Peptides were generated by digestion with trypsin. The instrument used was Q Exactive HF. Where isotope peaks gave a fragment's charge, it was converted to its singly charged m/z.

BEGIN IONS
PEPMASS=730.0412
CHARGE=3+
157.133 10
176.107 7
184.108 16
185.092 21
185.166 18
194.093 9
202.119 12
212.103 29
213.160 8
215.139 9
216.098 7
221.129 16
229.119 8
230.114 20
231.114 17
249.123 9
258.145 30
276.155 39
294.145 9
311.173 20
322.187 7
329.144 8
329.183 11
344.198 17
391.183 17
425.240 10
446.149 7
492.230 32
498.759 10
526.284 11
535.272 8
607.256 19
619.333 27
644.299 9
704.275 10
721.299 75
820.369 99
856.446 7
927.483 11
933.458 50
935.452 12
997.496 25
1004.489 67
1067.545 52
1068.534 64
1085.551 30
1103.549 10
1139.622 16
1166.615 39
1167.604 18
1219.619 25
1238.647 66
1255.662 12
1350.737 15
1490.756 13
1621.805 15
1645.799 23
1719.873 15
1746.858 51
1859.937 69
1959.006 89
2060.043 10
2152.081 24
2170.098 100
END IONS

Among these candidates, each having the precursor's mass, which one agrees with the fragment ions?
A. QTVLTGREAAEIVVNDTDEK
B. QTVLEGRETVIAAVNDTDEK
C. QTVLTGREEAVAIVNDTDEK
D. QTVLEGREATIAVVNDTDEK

Candidate C, QTVLTGREEAVAIVNDTDEK. Matched b and y ion counts: 13 for A, 12 for B, 18 for C and 14 for D.

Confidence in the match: 99%
Peaks accounted for:
276.155  y2
391.183  y3
492.230  y4
607.256  y5
721.299  y6
820.369  y7
933.458  y8
1004.489  y9
1103.549  y10
1645.799  y15
1746.858  y16
1859.937  y17
1959.006  y18
2060.043  y19
230.114  b2
329.183  b3
1085.551  b10
1255.662  b12
258.145  y2-H2O
704.275  y6-NH3
212.103  b2-H2O
311.173  b3-H2O
425.240  b4-NH3
526.284  b5-NH3
997.496  b9-NH3
498.759  b9-H2O++
1067.545  b10-H2O
1068.534  b10-NH3
1166.615  b11-H2O
1167.604  b11-NH3
1238.647  b12-NH3
619.333  b12-H2O++
1350.737  b13-H2O
202.119  a2
185.166  VL-CO internal
213.160  VL internal
215.139  LT internal
329.144  VND internal
446.149  NDTD internal